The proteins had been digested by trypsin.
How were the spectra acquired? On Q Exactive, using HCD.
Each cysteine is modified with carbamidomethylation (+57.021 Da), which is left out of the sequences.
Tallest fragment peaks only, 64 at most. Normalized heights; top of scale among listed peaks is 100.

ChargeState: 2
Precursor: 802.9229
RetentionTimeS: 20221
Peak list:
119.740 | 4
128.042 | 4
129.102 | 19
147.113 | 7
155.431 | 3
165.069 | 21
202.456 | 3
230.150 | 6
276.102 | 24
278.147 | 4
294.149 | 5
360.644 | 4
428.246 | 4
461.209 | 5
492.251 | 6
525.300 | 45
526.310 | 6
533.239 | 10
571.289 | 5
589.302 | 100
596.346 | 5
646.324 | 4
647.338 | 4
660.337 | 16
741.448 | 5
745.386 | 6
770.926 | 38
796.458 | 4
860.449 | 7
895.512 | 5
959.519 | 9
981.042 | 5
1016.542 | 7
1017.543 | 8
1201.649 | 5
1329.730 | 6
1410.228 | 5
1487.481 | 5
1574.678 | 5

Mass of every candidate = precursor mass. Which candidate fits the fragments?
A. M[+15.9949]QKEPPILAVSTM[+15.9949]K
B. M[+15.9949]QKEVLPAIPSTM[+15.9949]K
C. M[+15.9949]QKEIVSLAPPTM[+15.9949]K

C (M[+15.9949]QKEIVSLAPPTM[+15.9949]K). The counts of b and y ions that match are 6 for A, 8 for B and 14 for C.

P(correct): 0.99
Identified fragments:
147.113,y1
294.149,y2
492.251,y4
589.302,y5
660.337,y6
860.449,y8
959.519,y9
1201.649,y11
1329.730,y12
276.102,b2
533.239,b4
646.324,b5
745.386,b6
1016.542,b9
129.102,y1-H2O
230.150,y2-CH4SO
525.300,y5-CH4SO
571.289,y5-H2O
796.458,y8-CH4SO
647.338,b12-H2O²⁺
770.926,prec-CH4SO²⁺
1017.543,b9 iso1